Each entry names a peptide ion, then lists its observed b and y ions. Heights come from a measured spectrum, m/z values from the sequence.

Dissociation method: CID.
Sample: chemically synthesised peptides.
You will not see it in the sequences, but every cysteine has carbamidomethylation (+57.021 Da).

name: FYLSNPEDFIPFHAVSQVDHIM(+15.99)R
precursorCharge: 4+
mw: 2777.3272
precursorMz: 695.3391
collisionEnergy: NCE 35
mzs: [218.123, 286.652, 305.489, 311.139, 322.154, 344.166, 367.522, 391.201, 424.223, 435.238, 436.887, 457.729, 501.245, 511.255, 518.261, 555.956, 572.297, 586.298, 604.979, 625.298, 643.321, 654.828, 686.335, 687.324, 718.686, 722.351, 728.362, 756.700, 776.888, 785.711, 804.380, 819.734, 823.406, 833.430, 839.899, 851.393, 868.746, 877.760, 889.433, 906.964, 914.451, 932.949, 964.478, 966.420, 1001.483, 1028.999, 1046.512, 1077.526, 1100.552, 1113.489, 1134.547, 1171.589, 1172.555, 1178.063, 1226.573, 1234.605, 1470.694]
intensities: [1, 1, 1, 12, 1, 1, 1, 1, 6, 2, 1, 1, 2, 3, 14, 5, 3, 1, 7, 10, 4, 1, 25, 5, 100, 1, 2, 13, 44, 50, 2, 1, 84, 8, 1, 1, 1, 8, 1, 9, 1, 1, 10, 2, 1, 1, 1, 14, 1, 3, 1, 1, 1, 1, 1, 1, 1]
annotation: ["y3^2", "y4^2", "y7^3", "b2", "y2", "y5^2", "y9^3", "y10^3", "b3", "y3", "y11^3", "y7^2", "y8^2", "b4", "y13^3", "y14^3", "y4", "y10^2", "y15^3", "b5", "y16^3", "y11^2", "y17^3", "y5", "y18^3", "b6", "y12^2", "y19^3", "y13^2", "y20^3", "b13^2", "b21^3", "y21^3", "y14^2", "b14^2", "b7", "b22^3", "y22^3", "b15^2", "y15^2", "y7", "b16^2", "y16^2", "b8", "y8", "y17^2", "b18^2", "y18^2", "y9", "b9", "y19^2", "y10", "b20^2", "y20^2", "b10", "y21^2", "b12"]

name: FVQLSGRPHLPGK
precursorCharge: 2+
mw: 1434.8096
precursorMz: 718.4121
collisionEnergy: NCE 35
mzs: [204.134, 247.144, 301.187, 375.203, 414.271, 431.256, 443.251, 488.287, 511.780, 531.314, 551.330, 568.322, 575.319, 595.344, 616.849, 632.340, 644.878, 645.359, 648.383, 788.441, 804.484, 861.505, 885.494, 948.537, 1022.553, 1061.621, 1135.637, 1189.680, 1232.690, 1288.748, 1289.711]
intensities: [1, 2, 39, 8, 4, 3, 1, 8, 9, 5, 2, 15, 4, 17, 10, 4, 13, 13, 13, 16, 3, 14, 2, 18, 10, 11, 100, 6, 1, 3, 1]
annotation: ["y2", "b2", "y3", "b3", "y4", "y8^2", "b8^2", "b4", "b9^2", "y10^2", "y5", "b10^2", "b5", "y11^2", "b11^2", "b6", "y12^2", "b12^2", "y6", "b7", "y7", "y8", "b8", "y9", "b9", "y10", "b10", "y11", "b11", "y12", "b12"]

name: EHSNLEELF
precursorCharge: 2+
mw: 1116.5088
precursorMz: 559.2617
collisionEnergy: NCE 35
mzs: [166.086, 234.596, 267.109, 279.170, 291.138, 354.141, 355.659, 408.213, 420.180, 468.184, 476.722, 494.740, 537.255, 581.268, 650.340, 710.310, 764.383, 839.353, 851.415, 952.437, 988.473]
intensities: [14, 1, 1, 14, 1, 1, 1, 7, 13, 35, 100, 1, 8, 8, 1, 16, 1, 49, 1, 69, 1]
annotation: ["y1", "b4^2", "b2", "y2", "b5^2", "b3", "b6^2", "y3", "b7^2", "b4", "b8^2", "y8^2", "y4", "b5", "y5", "b6", "y6", "b7", "y7", "b8", "y8"]

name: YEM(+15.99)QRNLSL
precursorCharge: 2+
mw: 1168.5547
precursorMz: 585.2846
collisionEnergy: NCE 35
mzs: [219.134, 293.113, 301.685, 332.218, 362.658, 439.232, 440.149, 446.261, 476.221, 503.753, 519.737, 568.207, 602.362, 724.308, 730.421, 838.351, 877.456, 951.435, 1006.499, 1038.467]
intensities: [22, 12, 1, 2, 1, 7, 8, 6, 47, 2, 100, 28, 9, 14, 12, 11, 25, 57, 1, 4]
annotation: ["y2", "b2", "y5^2", "y3", "b5^2", "y7^2", "b3", "y4", "b7^2", "y8^2", "b8^2", "b4", "y5", "b5", "y6", "b6", "y7", "b7", "y8", "b8"]

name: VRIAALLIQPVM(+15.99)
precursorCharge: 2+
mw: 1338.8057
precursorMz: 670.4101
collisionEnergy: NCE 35
mzs: [256.177, 265.122, 362.174, 369.255, 369.261, 425.797, 440.298, 489.827, 490.233, 511.335, 538.353, 587.887, 603.317, 620.876, 624.419, 716.401, 737.503, 829.485, 850.587, 900.522, 971.559, 978.646, 1075.699, 1084.643, 1174.767]
intensities: [1, 5, 54, 1, 1, 2, 3, 2, 34, 5, 5, 8, 9, 1, 24, 14, 16, 4, 65, 1, 1, 100, 1, 1, 14]
annotation: ["b2", "y2", "y3", "b7^2", "b3", "b8^2", "b4", "b9^2", "y4", "b5", "b10^2", "b11^2", "y5", "y11^2", "b6", "y6", "b7", "y7", "b8", "y8", "y9", "b9", "b10", "y10", "b11"]

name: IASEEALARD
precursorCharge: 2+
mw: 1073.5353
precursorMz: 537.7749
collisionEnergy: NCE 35
mzs: [185.128, 272.160, 273.156, 290.146, 337.677, 361.183, 401.203, 402.198, 445.714, 471.256, 474.267, 481.233, 530.246, 545.304, 601.283, 674.347, 714.367, 785.404, 803.389, 890.421, 941.505, 961.458]
intensities: [7, 2, 1, 7, 1, 18, 3, 1, 6, 100, 12, 1, 4, 13, 6, 12, 9, 5, 5, 35, 1, 4]
annotation: ["b2", "b3", "y5^2", "y2", "y6^2", "y3", "b4", "y7^2", "y8^2", "b9^2", "y4", "y9^2", "b5", "y5", "b6", "y6", "b7", "b8", "y7", "y8", "b9", "y9"]

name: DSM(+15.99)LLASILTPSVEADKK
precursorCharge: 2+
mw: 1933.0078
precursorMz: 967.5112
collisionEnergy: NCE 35
mzs: [275.208, 350.102, 390.235, 461.272, 463.186, 487.761, 544.303, 576.270, 590.314, 644.361, 647.307, 679.880, 689.383, 734.339, 736.422, 776.415, 792.964, 847.423, 866.482, 873.468, 894.458, 909.998, 960.507, 974.515, 1061.555, 1087.599, 1158.608, 1200.683, 1245.640, 1287.715, 1344.708, 1358.753, 1471.837, 1473.750, 1544.788, 1584.921, 1659.815, 1731.956, 1787.910]
intensities: [1, 6, 2, 7, 5, 1, 2, 13, 7, 4, 16, 3, 5, 10, 3, 6, 5, 8, 20, 93, 3, 26, 1, 38, 15, 100, 6, 30, 1, 60, 2, 59, 12, 2, 3, 3, 4, 1, 1]
annotation: ["y2", "b3", "y3", "y4", "b4", "y9^2", "y10^2", "b5", "y5", "y12^2", "b6", "y13^2", "y6", "b7", "y14^2", "y7", "y15^2", "b8", "y16^2", "y8", "b17^2", "y17^2", "b9", "y9", "b10", "y10", "b11", "y11", "b12", "y12", "b13", "y13", "y14", "b14", "b15", "y15", "b16", "y16", "b17"]

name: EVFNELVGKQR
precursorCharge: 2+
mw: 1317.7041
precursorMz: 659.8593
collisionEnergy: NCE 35
mzs: [229.118, 294.185, 303.178, 350.727, 376.187, 415.248, 431.272, 472.270, 488.294, 490.230, 545.804, 587.362, 595.338, 619.272, 700.446, 732.356, 829.489, 831.425, 888.446, 943.532, 1016.541, 1090.600, 1144.600]
intensities: [4, 1, 20, 1, 2, 3, 10, 18, 98, 4, 100, 54, 16, 12, 46, 7, 22, 5, 1, 24, 1, 16, 3]
annotation: ["b2", "y5^2", "y2", "y6^2", "b3", "y7^2", "y3", "y8^2", "y4", "b4", "y9^2", "y5", "y10^2", "b5", "y6", "b6", "y7", "b7", "b8", "y8", "b9", "y9", "b10"]